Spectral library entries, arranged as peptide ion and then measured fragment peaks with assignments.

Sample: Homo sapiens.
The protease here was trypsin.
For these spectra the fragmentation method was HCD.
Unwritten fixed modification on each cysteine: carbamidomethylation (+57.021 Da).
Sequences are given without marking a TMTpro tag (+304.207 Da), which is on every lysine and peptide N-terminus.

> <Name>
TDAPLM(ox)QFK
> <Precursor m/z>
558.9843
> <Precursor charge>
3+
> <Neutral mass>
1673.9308
110.071 3.10
120.081 12.71 F immonium
136.076 6.38
165.069 9.19
175.119 4.78
180.102 1.84
183.149 6.93 internal PL-CO
211.144 4.30 internal PL
212.103 4.64
226.081 2.07
227.750 6.71
230.171 4.72
231.113 7.45
233.182 2.36
269.092 2.42
276.101 5.96 internal M(ox)Q
296.668 4.51
299.698 2.23 y2++
305.215 7.26 tag ion
338.700 2.64
345.194 12.63
354.721 3.83
358.178 4.93 internal PLM(ox)
361.209 1.84
387.729 5.05
388.289 3.99
405.244 1.92
406.265 2.14 b1+
418.300 6.36
419.725 2.28
450.318 3.32
451.321 53.66 y1+
451.767 3.50
461.307 3.02
520.292 2.89
521.290 42.85 b2+
544.340 2.85
548.295 2.12
562.353 2.62
564.332 4.18 a3+
565.371 2.09
566.349 6.35
577.349 2.31
591.322 3.84
592.327 100.00 b3+
598.389 27.86 y2+
664.432 2.96
666.417 2.74
677.386 2.16
689.381 5.94 b4+
691.398 5.55
708.443 3.71
709.423 10.91 y3-NH3+
726.445 11.38 y3+
759.446 2.78
761.440 2.06
762.428 9.19
774.467 13.13 a5+
802.463 26.51 b5+
809.482 3.90 y4-CH4SO+
868.474 7.81
873.481 2.95 y4+
882.485 2.11
949.500 2.44 b6+
P(correct): 99%

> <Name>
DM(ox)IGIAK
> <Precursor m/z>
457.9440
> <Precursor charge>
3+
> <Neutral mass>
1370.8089
110.071 14.83
120.081 1.42
136.075 2.34
143.118 24.99 internal IG-CO
157.133 2.18
171.113 4.53 internal IG
175.119 2.22
182.044 1.57
199.071 1.56
207.643 2.52
229.141 1.90
230.171 4.77
232.177 1.65
233.180 4.13
238.146 1.56
252.143 8.19
261.682 1.32 y2++
275.138 1.80
278.629 2.82
284.143 24.76
285.683 5.51
294.688 17.35
305.215 10.75 tag ion
307.139 1.35
317.682 2.98
321.138 1.40
322.241 3.86
323.198 1.97
326.687 6.99
337.197 3.56
340.684 1.66
348.258 1.15
369.195 2.60
388.289 3.70
414.279 3.02
419.236 1.35
420.242 56.64 b1+
442.274 5.35
450.317 1.70
451.321 51.17 y1+
461.306 1.33
473.240 4.17
475.284 6.59
503.279 15.60 b2-CH4SO+
504.208 1.80
504.347 1.40 y2-H2O+
521.355 2.21
522.357 81.35 y2+
550.389 3.04
566.274 1.99
567.277 100.00 b2+
588.368 4.02
616.363 4.65 b3-CH4SO+
617.375 1.36
635.441 12.37 y3+
652.367 7.65 a3+
673.384 20.61 b4-CH4SO+
680.361 10.66 b3+
687.447 1.36
692.462 11.58 y4+
709.388 1.13 a4+
737.382 41.09 b4+
822.470 1.20 a5+
850.466 1.19 b5+
P(correct): 99%

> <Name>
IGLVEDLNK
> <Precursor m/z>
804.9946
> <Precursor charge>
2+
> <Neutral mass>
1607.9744
110.071 47.18
115.087 7.78
120.081 28.42
136.075 31.83
159.092 10.52
175.119 42.82
185.092 7.20
197.129 7.75
201.123 6.88
227.754 13.15
230.171 60.26
232.178 13.14
233.180 25.96
266.150 6.55
304.232 9.32
305.215 100.00 tag ion
323.226 13.55
376.253 7.90
388.288 30.44
390.304 52.79 a1+
406.263 9.71
408.732 11.76
417.211 7.48
418.299 99.78 b1+
433.275 7.05
451.320 83.17 y1+
475.320 49.52 b2+
560.413 25.28 a3+
565.363 55.20 y2+
588.404 77.19 b3+
617.340 7.42
659.479 11.32 a4+
678.447 65.62 y3+
687.473 42.09 b4+
692.402 21.51
706.369 58.92
774.417 8.24
776.439 6.48
777.447 27.24
787.454 14.01
793.474 35.63 y4+
816.516 29.43 b5+
887.485 9.08
894.514 13.14
922.517 39.41 y5+
931.542 73.34 b6+
1021.586 31.08 y6+
1044.627 21.20 b7+
1158.670 26.51 b8+
1159.658 16.60
1174.660 7.84 y8-NH3+
1176.682 8.80
1191.691 41.39 y8+
1304.770 8.61
1429.838 7.16
1430.823 9.56
1435.844 9.91
1436.845 10.91
1446.854 8.37
1447.859 29.01
1448.853 50.17
1451.865 30.63
1452.869 46.20
1453.868 54.16
P(correct): 99%

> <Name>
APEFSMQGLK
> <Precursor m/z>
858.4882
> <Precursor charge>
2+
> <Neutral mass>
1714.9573
120.081 4.47 F immonium
175.119 18.62
179.171 5.22
199.107 5.12
227.102 13.35
230.171 5.36
232.178 8.07
233.181 20.21
305.215 28.60 tag ion
348.257 41.54 a1+
357.188 4.40
374.171 9.14 internal PEF
376.253 100.00 b1+
386.167 10.49
388.289 5.16
443.192 4.29
451.322 44.46 y1+
461.203 5.92 internal PEFS
473.281 20.19
474.285 24.04
485.235 4.24
486.238 5.01
564.406 11.41 y2+
574.354 4.73 a3+
602.348 18.12 b3+
621.427 39.54 y3+
721.307 4.64
721.426 5.66 a4+
732.461 9.28 y4-NH3+
749.414 9.44 b4+
749.487 14.27 y4+
836.449 11.57 b5+
837.451 12.13 b5+ isotope
841.432 4.48
842.416 7.93
863.415 4.66
880.527 8.62 y5+
881.530 10.99
967.559 7.87 y6+
968.483 4.33
968.564 8.90 y6+ isotope
1037.516 5.31
1095.548 5.70 b7+
1096.549 12.30
1109.549 4.59
1114.626 6.50 y7+
1115.629 13.05
1152.567 7.05 b8+
1153.572 12.53
1179.585 7.12
1180.583 14.71
1266.655 9.79
1323.691 5.63 y9-NH3+
1324.690 6.03 y9-NH3+ isotope
1340.722 11.21 y9+
1341.724 52.00
1412.761 6.39
1484.797 5.41
1537.824 4.67
1538.813 9.36
1554.842 16.96
1555.833 46.77
1556.830 49.96
1562.856 5.61
P(correct): 99%

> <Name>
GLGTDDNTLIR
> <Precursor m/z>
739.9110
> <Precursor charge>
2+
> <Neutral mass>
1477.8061
110.071 26.39
112.087 7.70 R-NH3 immonium
136.076 16.50
146.410 4.94
146.521 4.68
158.092 7.06 y1-NH3+
175.119 65.09 y1+
199.180 5.98
221.103 10.10
227.750 9.54
229.118 6.29
230.172 11.50
233.181 7.40
239.113 7.07
271.176 9.09 y2-NH3+
288.203 9.30 y2+
305.215 19.64 tag ion
310.151 13.46
323.227 5.05
362.238 12.25 b1+
401.287 5.93 y3+
405.278 5.43
433.274 44.12
451.321 8.49
475.321 10.95 b2+
530.327 7.67
530.766 11.77
532.343 5.30 b3+
539.770 11.23
597.854 4.73
599.349 6.92 y5-NH3+
603.376 5.67
616.376 78.56 y5+
633.392 5.87 b4+
669.301 9.59
690.874 5.72
691.376 6.46
709.419 10.57
712.465 7.27
730.897 5.82 precursor-H2O++
731.402 59.91 y6+
748.416 13.75 b5+
846.436 5.52 y7+
848.419 5.54
863.439 18.15 b6+
977.487 5.36 b7+
1004.500 12.16 y9+
1060.527 6.89 b8-H2O+
1078.536 10.07 b8+
1117.577 6.06 y10+
1191.619 6.27 b9+
1219.607 5.37
1220.598 9.15
1246.638 9.89
1274.652 10.11
1299.660 8.92
1300.659 23.60
1305.676 6.27
1306.669 11.51
1316.678 25.39
1317.676 79.69
1318.676 100.00
1323.696 28.25
1324.693 41.48
P(correct): 99%

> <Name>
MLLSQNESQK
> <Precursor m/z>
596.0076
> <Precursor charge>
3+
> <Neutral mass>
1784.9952
110.071 8.19
171.076 3.31
175.119 3.74
181.060 7.46
183.113 2.76
185.056 2.58
198.087 5.91 internal SQ-H2O
199.071 6.36
216.098 20.26 internal SQ
225.098 2.79
226.082 13.95 internal NE-H2O
230.171 7.14
233.181 3.20
243.108 4.46 internal QN
244.092 10.16 internal NE
268.092 2.70
281.188 3.79
281.679 4.63 y2-NH3++
295.103 3.81
305.215 15.89 tag ion
313.114 8.15
330.141 4.29 internal SQN
331.716 3.29
335.187 3.02
335.687 3.48
336.189 3.73
338.098 3.17
344.693 3.54
366.227 3.38
374.740 4.26
375.231 3.90
388.289 9.80
408.261 6.88 a1+
436.256 51.81 b1+
451.321 60.69 y1+
452.283 6.57
521.346 7.09 a2+
548.335 3.49
549.340 100.00 b2+
560.804 3.43
561.366 4.23 y2-H2O+
562.353 19.23 y2-NH3+
565.367 5.98
579.380 23.29 y2+
634.429 8.26 a3+
648.397 2.90 y3-H2O+
649.387 3.18 y3-NH3+
662.423 70.17 b3+
666.411 41.92 y3+
678.406 2.52
679.408 7.71
721.460 4.28 a4+
731.448 16.48 b4-H2O+
749.455 26.78 b4+
766.482 5.62
777.443 5.27 y4-H2O+
795.453 6.77 y4+
849.529 2.98
859.510 6.20 b5-H2O+
877.517 10.87 b5+
879.496 2.79
892.473 2.70 y5-NH3+
909.497 4.71 y5+
991.556 4.12 b6+
P(correct): 99%